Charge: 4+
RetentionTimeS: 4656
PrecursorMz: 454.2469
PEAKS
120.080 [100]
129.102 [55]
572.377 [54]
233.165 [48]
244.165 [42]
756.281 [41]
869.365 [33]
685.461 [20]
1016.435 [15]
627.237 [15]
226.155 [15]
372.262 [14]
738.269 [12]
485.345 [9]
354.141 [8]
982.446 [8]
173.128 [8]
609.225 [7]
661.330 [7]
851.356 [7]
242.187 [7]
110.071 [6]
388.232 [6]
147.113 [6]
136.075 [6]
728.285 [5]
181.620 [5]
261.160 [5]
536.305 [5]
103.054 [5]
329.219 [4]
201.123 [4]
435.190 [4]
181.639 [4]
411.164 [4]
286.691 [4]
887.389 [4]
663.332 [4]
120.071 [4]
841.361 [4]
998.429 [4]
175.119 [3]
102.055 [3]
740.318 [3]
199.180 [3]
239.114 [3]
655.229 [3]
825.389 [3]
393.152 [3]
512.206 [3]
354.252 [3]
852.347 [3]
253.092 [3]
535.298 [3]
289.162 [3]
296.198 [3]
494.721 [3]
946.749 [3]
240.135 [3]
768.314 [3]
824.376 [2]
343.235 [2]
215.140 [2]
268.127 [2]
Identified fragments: [(102.055, "Imm-E"), (110.071, "Imm-H"), (120.080, "Imm-F"), (129.102, "y1-H2O"), (147.113, "y1"), (173.128, "internal-LS-CO"), (201.123, "internal-LS"), (215.140, "internal-IT"), (226.155, "y2-H2O"), (233.165, "a2"), (239.114, "internal-HT"), (242.187, "internal-LK"), (244.165, "y2"), (253.092, "internal-DH"), (261.160, "b2"), (286.691, "y5^2+"), (329.219, "internal-SLK"), (343.235, "y6^2+"), (354.141, "internal-TDH"), (354.252, "y3-H2O"), (372.262, "y3"), (411.164, "internal-DHTG"), (435.190, "b8-H2O^2+"), (485.345, "y4"), (572.377, "y5"), (685.461, "y6"), (887.389, "b8"), (998.429, "b9-H2O"), (1016.435, "b9")]
Plausible peptides:
#1 FITDHTGDELLSLKPK, almost certain
Mass error: -2.0 ppm
Share of listed intensity explained: 67%
Cleavages seen: 9 of 15
Protein match: Probable NADH dehydrogenase [ubiquinone] 1 alpha subcomplex subunit 12 (At3g03100, Q9M9M9)
Order not fixed by the main ion series: F1-I2, T3-D8

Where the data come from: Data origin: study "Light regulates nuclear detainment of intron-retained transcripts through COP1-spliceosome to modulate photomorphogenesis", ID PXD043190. Species: Arabidopsis thaliana. The peptides result from digestion with trypsin. Spectra from Orbitrap Fusion, fragmentation method HCD.